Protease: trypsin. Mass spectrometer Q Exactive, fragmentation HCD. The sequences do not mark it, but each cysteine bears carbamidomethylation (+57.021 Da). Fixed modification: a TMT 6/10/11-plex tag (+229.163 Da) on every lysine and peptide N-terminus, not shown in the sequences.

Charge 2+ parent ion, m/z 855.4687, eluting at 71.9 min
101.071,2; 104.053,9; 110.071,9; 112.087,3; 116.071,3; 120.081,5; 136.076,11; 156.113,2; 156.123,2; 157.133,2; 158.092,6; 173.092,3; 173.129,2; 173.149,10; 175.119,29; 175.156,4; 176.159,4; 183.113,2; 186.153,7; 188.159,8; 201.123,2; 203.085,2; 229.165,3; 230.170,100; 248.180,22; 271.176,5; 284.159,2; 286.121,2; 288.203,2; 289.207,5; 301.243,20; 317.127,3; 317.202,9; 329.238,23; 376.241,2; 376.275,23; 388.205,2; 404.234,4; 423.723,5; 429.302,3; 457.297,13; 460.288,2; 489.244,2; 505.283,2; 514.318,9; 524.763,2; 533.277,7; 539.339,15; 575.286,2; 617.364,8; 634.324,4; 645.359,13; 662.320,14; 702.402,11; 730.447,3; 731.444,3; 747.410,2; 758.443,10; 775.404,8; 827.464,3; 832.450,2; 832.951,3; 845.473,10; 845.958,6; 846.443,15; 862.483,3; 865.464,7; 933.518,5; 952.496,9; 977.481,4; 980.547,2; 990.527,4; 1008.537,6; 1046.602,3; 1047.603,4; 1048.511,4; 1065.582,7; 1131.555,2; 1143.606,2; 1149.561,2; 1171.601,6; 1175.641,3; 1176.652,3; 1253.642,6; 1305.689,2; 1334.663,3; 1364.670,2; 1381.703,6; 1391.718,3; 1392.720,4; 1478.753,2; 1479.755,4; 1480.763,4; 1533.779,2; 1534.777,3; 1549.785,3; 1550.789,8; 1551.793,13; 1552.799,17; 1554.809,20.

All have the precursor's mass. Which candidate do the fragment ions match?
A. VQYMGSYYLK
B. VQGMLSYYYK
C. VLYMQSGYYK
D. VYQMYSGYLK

Answer: B

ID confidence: very strong, 99%
Assigned peaks:
imm Q 101.071
imm M 104.053
imm Y 136.076
whole tag 230.170
a1 301.243
int QGM 317.127
b1 329.238
y1 376.275
a2 429.302
b2 457.297
b3 514.318
y2 539.339
a4 617.364
b4 645.359
y3 702.402
a5 730.447
b5 758.443
b6-H2O 827.464
b6 845.473
y4 865.464
y5 952.496
a7 980.547
b7-H2O 990.527
b7 1008.537
y6 1065.582
a8 1143.606
b8 1171.601
y8 1253.642
b9 1334.663
y9-NH3 1364.670
y9 1381.703